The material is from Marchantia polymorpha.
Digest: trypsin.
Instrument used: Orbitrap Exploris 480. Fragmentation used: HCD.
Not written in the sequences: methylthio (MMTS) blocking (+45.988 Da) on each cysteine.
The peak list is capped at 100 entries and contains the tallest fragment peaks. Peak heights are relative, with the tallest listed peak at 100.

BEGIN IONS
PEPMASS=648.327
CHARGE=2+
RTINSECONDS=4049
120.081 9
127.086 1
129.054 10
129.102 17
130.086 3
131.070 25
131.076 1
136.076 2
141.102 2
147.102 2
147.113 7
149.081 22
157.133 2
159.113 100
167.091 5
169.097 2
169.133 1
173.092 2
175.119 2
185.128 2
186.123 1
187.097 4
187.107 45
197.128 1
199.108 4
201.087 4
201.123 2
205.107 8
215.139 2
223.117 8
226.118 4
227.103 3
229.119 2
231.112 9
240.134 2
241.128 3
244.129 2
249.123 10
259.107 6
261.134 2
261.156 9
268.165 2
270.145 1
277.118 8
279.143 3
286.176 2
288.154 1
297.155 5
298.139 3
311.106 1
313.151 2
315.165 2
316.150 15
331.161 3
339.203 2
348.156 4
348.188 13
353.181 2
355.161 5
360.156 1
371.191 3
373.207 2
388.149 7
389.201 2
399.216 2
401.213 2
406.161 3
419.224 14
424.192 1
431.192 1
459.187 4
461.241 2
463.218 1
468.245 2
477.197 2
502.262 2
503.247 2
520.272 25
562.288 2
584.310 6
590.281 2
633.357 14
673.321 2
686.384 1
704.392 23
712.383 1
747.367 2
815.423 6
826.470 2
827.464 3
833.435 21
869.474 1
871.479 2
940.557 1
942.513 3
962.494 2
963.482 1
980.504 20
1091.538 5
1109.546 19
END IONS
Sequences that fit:
1. SVEFEALTASNK - 0.99
Mods: none
Explained intensity: 70%
Taxon: Marchantia polymorpha
Observed mass: 1294.639 Da
Order not fixed by the main ion series: S1-V2
Annotated peaks: 120.08 (immonium F); 129.10 (y1-18); 130.09 (y1-17); 147.11 (y1); 157.13 (int(AL-28)); 159.11 (a2); 169.10 (b2-18); 173.09 (int(TA)); 185.13 (int(AL)); 187.11 (b2); 197.13 (int(LT-18)); 201.09 (int(EA)); 201.12 (int(VE-28)); 215.14 (int(LT)); 229.12 (int(VE)); 244.13 (y2-17); 249.12 (int(EF-28)); 259.11 (int(EF-18)); 261.16 (y2); 268.17 (int(ALT-18)); 277.12 (int(EF)); 286.18 (int(ALT)); 288.15 (a3); 298.14 (b3-18); 316.15 (b3); 331.16 (y3-17); 348.16 (int(FEA)); 348.19 (y3); 373.21 (int(LTAS)); 388.15 (int(EFE-18)); 401.21 (y4-18); 406.16 (int(EFE)); 419.22 (y4); 461.24 (int(FEAL)); 463.22 (b4); 477.20 (int(EFEA)); 502.26 (y5-18); 503.25 (y5-17); 520.27 (y5); 633.36 (y6); 686.38 (y7-18); 704.39 (y7); 815.42 (y8-18); 833.44 (y8); 962.49 (y9-18); 963.48 (y9-17); 980.50 (y9); 1091.54 (y10-18); 1109.55 (y10)